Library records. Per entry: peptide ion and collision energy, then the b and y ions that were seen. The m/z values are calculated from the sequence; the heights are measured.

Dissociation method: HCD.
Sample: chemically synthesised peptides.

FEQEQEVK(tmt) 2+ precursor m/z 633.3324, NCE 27
277.118 270 b(2)
366.726 30 y(4)²⁺
376.276 999 y(1)
405.177 340 b(3)
431.248 10 y(5)²⁺
475.344 719 y(2)
495.277 380 y(6)²⁺
534.219 220 b(4)
559.798 40 y(7)²⁺
604.387 669 y(3)
662.278 110 b(5)
732.445 509 y(4)
791.321 130 b(6)
861.488 380 y(5)
890.389 60 b(7)
989.547 90 y(6)

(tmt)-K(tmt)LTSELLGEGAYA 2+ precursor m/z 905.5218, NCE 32
253.118 230 y(2)
324.155 10 y(3)
381.177 10 y(4)
565.863 779 b(6)²⁺
567.241 20 y(6)
587.428 80 b(1)
622.405 629 b(7)²⁺
650.916 440 b(8)²⁺
680.325 10 y(7)
700.512 40 b(2)
715.437 539 b(9)²⁺
743.948 999 b(10)²⁺
779.466 500 b(11)²⁺
801.560 30 b(3)
860.998 60 b(12)²⁺
888.592 20 b(4)
1017.634 130 b(5)
1130.719 140 b(6)
1243.803 90 b(7)
1300.824 40 b(8)
1429.867 30 b(9)
1486.888 20 b(10)
1557.925 20 b(11)

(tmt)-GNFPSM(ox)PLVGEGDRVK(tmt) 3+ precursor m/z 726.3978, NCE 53
287.192 450 b(1)
316.226 100 y(3)²⁺
376.276 430 y(1)
401.235 999 b(2)
475.344 180 y(2)
544.817 20 y(8)²⁺
548.303 679 b(3)
601.359 20 y(9)²⁺
631.445 100 y(3)
645.356 70 b(4)
732.388 170 b(5)
803.494 30 y(5)
989.558 40 y(7)
1088.626 20 y(8)
1201.710 20 y(9)
1298.763 30 y(10)

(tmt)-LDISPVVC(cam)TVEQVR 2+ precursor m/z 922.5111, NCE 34
175.119 200 y(1)
274.187 30 y(2)
343.254 310 b(1)
402.246 140 y(3)
458.281 999 b(2)
531.289 30 y(4)
571.365 320 b(3)
593.816 10 y(10)²⁺
658.397 370 b(4)
731.405 40 y(6)
755.450 10 b(5)
854.518 150 b(6)
891.435 90 y(7)
953.587 150 b(7)
990.504 70 y(8)
1089.572 30 y(9)
1113.618 30 b(8)
1186.625 390 y(10)
1214.665 40 b(9)
1273.657 300 y(11)
1313.734 30 b(10)
1386.741 270 y(12)
1442.776 40 b(11)
1501.768 170 y(13)
1570.835 20 b(12)
1669.903 30 b(13)

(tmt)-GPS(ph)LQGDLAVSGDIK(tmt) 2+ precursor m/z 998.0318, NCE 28
287.192 240 b(1)
376.276 769 y(1)
489.360 999 y(2)
551.243 50 b(3)
604.387 60 y(3)
661.408 110 y(4)
748.440 270 y(5)
792.385 100 b(5)
847.509 140 y(6)
849.407 40 b(6)
918.546 110 y(7)
964.434 160 b(7)
1031.630 280 y(8)
1146.657 50 y(9)
1148.555 50 b(9)
1203.678 120 y(10)
1247.623 40 b(10)
1331.737 70 y(11)
1444.821 70 y(12)
1506.704 70 b(13)

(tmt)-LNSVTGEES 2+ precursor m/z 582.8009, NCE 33
106.050 190 y(1)
235.092 130 y(2)
343.254 120 b(1)
457.297 150 b(2)
522.204 40 y(5)
544.329 709 b(3)
643.398 999 b(4)
744.445 679 b(5)
801.467 639 b(6)
930.509 809 b(7)